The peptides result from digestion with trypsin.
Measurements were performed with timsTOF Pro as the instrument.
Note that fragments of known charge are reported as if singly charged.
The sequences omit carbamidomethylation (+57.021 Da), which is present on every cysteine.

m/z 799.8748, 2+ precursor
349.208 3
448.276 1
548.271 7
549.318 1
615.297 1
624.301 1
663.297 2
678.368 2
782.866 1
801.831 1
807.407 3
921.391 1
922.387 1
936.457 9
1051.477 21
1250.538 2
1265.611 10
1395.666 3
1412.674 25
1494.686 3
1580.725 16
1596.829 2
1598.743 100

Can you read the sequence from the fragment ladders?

The 2+ precursor ion, m/z 799.8748, has neutral mass 1597.735 Da.

From the C-terminus, the y series, with water plus one proton (19.018) as its origin:
y? 349.208: +330.190 = an unresolved gap
y? 448.276: +99.068 = V
y? 549.318: +101.042 = T
y? 678.368: +129.050 = E
y? 807.407: +129.039 = E
y? 936.457: +129.050 = E
y? 1051.477: +115.020 = D
y? 1265.611: +214.134 = a gap (could be L/I + T, in either order)
y? 1412.674: +147.063 = F
Gap from the last y ion to MH+: 186.07 = a gap (could be W, or A + D, or E + G, in either order)

b series, read from the N-terminus, beginning at a proton (1.007):
b? 548.271: +547.264 = an unresolved gap
b? 663.297: +115.026 = D
b? 921.391: +258.094 = tentatively E + E
b? 1250.538: +329.147 = an unresolved gap
How far from the last b ion to MH+ minus water? 330.19 = an unresolved gap

Together the steps give [186.07 Da]F[214.134 Da]DEEETV[330.190 Da], with each open stretch written as its mass.

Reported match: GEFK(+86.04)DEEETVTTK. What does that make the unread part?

GE accounts for the 186.07 gap (calc. 186.064).
K(+86.04) accounts for the 214.134 gap (calc. 214.132).
TTK accounts for the 330.190 gap (calc. 330.190).
Total: 1597.736 Da calculated, 1597.735 Da from the precursor.

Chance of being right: 90%
Identified fragments: 349.208 y3, 448.276 y4, 548.271 b4, 549.318 y5, 624.301 y10-H2O++, 663.297 b5, 678.368 y6, 807.407 y7, 921.391 b7, 922.387 b7 13C, 936.457 y8, 1051.477 y9, 1250.538 b10, 1265.611 y10, 1395.666 y11-NH3, 1412.674 y11, 1598.743 precursor